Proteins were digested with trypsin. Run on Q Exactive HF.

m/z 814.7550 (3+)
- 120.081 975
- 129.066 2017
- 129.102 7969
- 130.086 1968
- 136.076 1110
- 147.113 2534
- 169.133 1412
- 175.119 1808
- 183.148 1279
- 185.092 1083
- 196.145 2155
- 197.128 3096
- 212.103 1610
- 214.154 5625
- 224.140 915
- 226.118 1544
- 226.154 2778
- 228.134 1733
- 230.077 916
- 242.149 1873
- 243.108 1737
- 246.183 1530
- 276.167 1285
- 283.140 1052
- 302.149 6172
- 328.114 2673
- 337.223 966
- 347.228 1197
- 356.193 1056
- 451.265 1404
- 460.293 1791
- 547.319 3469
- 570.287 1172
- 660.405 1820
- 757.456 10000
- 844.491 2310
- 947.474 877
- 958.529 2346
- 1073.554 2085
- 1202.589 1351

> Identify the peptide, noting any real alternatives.
QILNPKSEQTTEDNSPLSAITR - 99%

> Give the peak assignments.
{"y1": 175.12, "y2": 276.17, "y4": 460.29, "y5": 547.32, "y6": 660.41, "y7": 757.46, "y8": 844.49, "y9": 958.53, "y10": 1073.55, "y11": 1202.59, "b2": 242.15, "b2-H2O": 224.14, "b3-H2O": 337.22, "b4-H2O": 451.27, "a2": 214.15, "SP internal": 185.09, "NP internal": 212.10, "PK internal": 226.15, "LN internal": 228.13, "DN internal": 230.08, "PKSEQ internal": 570.29}

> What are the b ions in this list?
b2.

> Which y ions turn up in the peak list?
y1, y2, y4, y5, y6, y7, y8, y9, y10 and y11.

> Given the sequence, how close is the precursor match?
The theoretical value, m/z 814.7539, yields a relative error of +1.4 ppm.